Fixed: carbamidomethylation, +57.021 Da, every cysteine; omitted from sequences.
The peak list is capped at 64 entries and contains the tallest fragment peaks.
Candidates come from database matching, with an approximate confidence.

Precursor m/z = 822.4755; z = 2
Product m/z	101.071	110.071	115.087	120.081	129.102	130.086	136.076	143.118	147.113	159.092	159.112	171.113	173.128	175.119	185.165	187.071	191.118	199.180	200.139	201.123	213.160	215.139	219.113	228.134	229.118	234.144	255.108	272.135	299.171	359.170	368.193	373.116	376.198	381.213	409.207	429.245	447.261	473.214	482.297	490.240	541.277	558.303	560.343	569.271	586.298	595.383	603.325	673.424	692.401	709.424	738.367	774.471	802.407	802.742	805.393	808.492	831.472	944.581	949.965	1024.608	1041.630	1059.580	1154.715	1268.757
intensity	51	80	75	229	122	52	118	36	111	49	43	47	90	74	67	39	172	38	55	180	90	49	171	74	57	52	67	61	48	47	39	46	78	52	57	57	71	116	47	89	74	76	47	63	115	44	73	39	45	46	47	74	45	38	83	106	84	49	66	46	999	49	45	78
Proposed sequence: AFR(cit)NIPGITLLNVSK (prob. 99%)
PTMs: citrullination on R3; Monoisotopic mass: 1642.9406 Da; Explained intensity: 61%; Cleavages seen: 11 of 14; Protein's organism: Homo sapiens; Observed mass: 1642.936 Da; Residues whose order the peaks leave open: A1-F2, G7-I8, N12-V13
Assignments:
- Imm-F, 120.081
- y1-H2O, 129.102
- y1-NH3, 130.086
- int. GI-CO, 143.118
- y1, 147.113
- int. GI, 171.113
- a2, 191.118
- int. NI-CO, 200.139
- int. IT, 215.139
- b2, 219.113
- int. NI, 228.134
- y2, 234.144
- int. R(cit)N, 272.135
- b3-NH3, 359.170
- b3, 376.198
- y4-H2O, 429.245
- y4, 447.261
- b4-NH3, 473.214
- int. PGITL, 482.297
- b4, 490.240
- y5, 560.343
- b5-NH3, 586.298
- int. PGITLL, 595.383
- b5, 603.325
- y6, 673.424
- y7, 774.471
- y9, 944.581
- y10-NH3, 1024.608
- y10, 1041.630
- y11, 1154.715
- y12, 1268.757

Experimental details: The origin of the sample is Homo sapiens. Conditions of this sample: material: saliva; clinical group: healthy; fraction: 6. Enzyme used for proteolysis: trypsin. Fragmentation type: HCD.